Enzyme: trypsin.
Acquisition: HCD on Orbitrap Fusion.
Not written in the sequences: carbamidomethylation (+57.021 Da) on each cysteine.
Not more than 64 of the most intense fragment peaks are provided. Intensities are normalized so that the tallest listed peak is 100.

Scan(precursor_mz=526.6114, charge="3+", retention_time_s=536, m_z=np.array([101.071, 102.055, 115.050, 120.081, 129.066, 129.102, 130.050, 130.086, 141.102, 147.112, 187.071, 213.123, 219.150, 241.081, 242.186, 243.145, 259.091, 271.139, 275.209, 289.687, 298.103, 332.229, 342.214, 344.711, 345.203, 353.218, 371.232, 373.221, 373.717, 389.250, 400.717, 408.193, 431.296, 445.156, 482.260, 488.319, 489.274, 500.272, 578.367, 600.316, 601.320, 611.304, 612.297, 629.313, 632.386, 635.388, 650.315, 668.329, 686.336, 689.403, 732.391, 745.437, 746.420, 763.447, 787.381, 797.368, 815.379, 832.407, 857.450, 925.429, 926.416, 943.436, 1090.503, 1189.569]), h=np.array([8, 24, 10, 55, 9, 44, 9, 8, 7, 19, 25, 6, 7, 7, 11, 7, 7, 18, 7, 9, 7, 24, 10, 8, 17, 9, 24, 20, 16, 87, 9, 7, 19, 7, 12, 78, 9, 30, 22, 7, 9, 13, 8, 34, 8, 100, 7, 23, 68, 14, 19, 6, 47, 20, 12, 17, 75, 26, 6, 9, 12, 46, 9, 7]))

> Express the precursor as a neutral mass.
M = (m/z − 1.00728) × 3 = 1576.812 Da.

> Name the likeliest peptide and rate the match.
KLEEEGEQFVK[GG]K
Certainty: 99%

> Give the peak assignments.
101.071  immonium Q
102.055  immonium E
120.081  immonium F
129.102  y1-H2O
130.086  y1-NH3
147.112  y1
187.071  internal EG
241.081  internal EE-H2O
242.186  b2
259.091  internal EE
342.214  internal VK[GG]
353.218  b3-H2O
371.232  b3
373.717  y5-NH3(2+)
389.250  y2
408.193  b7(2+)
445.156  internal EEEG
482.260  b4-H2O
488.319  y3
500.272  b4
601.320  a5
611.304  b5-H2O
629.313  b5
635.388  y4
668.329  b6-H2O
686.336  b6
746.420  y5-NH3
763.447  y5
787.381  a7
797.368  b7-H2O
815.379  b7
925.429  b8-H2O
926.416  b8-NH3
943.436  b8
1090.503  b9
1189.569  b10

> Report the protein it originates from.
Sterol carrier protein 2 (Scp2, P32020), residues 443 to 454.